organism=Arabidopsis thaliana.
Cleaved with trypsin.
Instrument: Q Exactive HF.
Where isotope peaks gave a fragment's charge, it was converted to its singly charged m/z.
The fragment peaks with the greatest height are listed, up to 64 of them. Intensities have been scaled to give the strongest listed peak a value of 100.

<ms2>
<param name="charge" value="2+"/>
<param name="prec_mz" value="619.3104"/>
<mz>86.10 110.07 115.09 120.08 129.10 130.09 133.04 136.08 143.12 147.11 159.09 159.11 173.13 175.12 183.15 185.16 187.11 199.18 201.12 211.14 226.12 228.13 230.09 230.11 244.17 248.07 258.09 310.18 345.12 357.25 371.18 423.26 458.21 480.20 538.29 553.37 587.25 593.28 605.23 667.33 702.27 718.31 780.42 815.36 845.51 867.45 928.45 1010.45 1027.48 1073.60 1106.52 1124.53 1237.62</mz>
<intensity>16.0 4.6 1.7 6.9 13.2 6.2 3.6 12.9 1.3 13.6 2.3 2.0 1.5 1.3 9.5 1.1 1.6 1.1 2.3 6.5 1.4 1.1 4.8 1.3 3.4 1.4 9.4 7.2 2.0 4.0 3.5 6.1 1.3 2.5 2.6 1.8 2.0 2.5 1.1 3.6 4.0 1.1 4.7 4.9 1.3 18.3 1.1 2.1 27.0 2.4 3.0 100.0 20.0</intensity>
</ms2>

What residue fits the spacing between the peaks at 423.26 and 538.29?
The gap equals 115.03 and corresponds to aspartate (D), which has a residue mass of 115.03.

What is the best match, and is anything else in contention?
LPC[Carbamidomethyl]SLEDLYK, 0.99

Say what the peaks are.
L/I immonium at 86.10, y1-H2O at 129.10, y1-NH3 at 130.09, C(cam) immonium at 133.04, Y immonium at 136.08, y1 at 147.11, int. SL-CO at 173.13, a2 at 183.15, int. SL at 201.12, b2 at 211.14, int. C[Carbamidomethyl]S at 248.07, int. PC[Carbamidomethyl] at 258.09, y2 at 310.18, int. PC[Carbamidomethyl]S at 345.12, b3 at 371.18, y3 at 423.26, b4 at 458.21, y4 at 538.29, int. PC[Carbamidomethyl]SLE at 587.25, y5 at 667.33, int. PC[Carbamidomethyl]SLED at 702.27, y6 at 780.42, b7 at 815.36, y7 at 867.45, b8 at 928.45, y8-NH3 at 1010.45, y8 at 1027.48, y9-H2O at 1106.52, y9 at 1124.53, precursor at 1237.62

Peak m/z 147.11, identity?
The annotation at m/z 147.11 is y1, which stands for the last residue (K), charge 1+.

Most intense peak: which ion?
That's y9 at m/z 1124.53, in other words the last 9 residues (PCSLEDLYK), charge 1+.

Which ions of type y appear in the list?
y1, y2, y3, y4, y5, y6, y7, y8 and y9.

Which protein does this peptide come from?
(thale cress) hypothetical protein (AT9943_LOCUS18035, A0A7G2F4B1), residues 1497 to 1506 (not unique: other genes encoding it, 10).